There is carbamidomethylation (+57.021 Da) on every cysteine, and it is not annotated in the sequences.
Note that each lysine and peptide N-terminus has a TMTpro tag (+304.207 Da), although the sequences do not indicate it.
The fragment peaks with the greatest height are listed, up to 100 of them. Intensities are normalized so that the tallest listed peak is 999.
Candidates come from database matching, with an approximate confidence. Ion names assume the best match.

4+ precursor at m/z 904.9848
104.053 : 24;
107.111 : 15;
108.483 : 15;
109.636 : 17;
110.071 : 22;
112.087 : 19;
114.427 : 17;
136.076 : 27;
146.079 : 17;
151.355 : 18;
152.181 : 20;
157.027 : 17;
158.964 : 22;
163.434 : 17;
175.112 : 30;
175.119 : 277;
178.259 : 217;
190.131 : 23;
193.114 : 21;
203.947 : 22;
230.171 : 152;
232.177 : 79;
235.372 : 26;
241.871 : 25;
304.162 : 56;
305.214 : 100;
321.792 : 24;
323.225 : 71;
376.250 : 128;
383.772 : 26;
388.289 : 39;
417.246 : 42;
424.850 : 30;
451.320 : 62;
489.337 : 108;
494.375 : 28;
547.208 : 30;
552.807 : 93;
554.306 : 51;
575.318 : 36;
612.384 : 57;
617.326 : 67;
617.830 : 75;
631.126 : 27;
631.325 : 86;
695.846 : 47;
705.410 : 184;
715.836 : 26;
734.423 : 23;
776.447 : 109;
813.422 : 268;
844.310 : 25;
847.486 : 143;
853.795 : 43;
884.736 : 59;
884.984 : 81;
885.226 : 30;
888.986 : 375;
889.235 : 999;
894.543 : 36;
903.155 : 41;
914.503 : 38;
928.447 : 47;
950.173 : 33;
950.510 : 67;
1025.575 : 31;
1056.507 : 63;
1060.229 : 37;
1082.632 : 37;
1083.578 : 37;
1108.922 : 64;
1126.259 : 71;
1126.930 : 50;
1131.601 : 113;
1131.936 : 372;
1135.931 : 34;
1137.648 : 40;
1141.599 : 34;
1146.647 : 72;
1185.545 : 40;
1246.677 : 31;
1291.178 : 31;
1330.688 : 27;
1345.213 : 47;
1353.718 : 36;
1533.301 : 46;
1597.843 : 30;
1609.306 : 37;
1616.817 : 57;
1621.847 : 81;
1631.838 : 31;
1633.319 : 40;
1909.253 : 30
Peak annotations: 175.119 [y1], 304.162 [y2], 417.246 [y3], 554.306 [y4], 813.422 [y7], 928.447 [y8], 1056.507 [y9], 1185.545 [y10], 1025.575 [y12++], 1146.647 [y14++], 1246.677 [y16++], 376.250 [b1], 489.337 [b2], 705.410 [b4], 776.447 [b5], 847.486 [b6], 1137.648 [y14-H2O++], 888.986 [p-CH4SO++++], 104.053 [immonium M], 110.071 [immonium H], 112.087 [immonium R-NH3], 305.214 [tag ion], 889.235 [p-CH4SO++++ 13C]
Putative peptide: AITDAAMM[Oxidation]AEELKKEQDTSAHLER
ID confidence: toss-up
Other candidates: AITDAAM[Oxidation]MAEELKKEQDTSAHLER, toss-up

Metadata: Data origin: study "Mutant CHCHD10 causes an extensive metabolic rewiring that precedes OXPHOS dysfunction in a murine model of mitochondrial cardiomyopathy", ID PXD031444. Derived from Mus musculus. Sample conditions: material: heart. Peptides were produced with trypsin as the protease. Instrument: Orbitrap Fusion Lumos; fragmentation: HCD.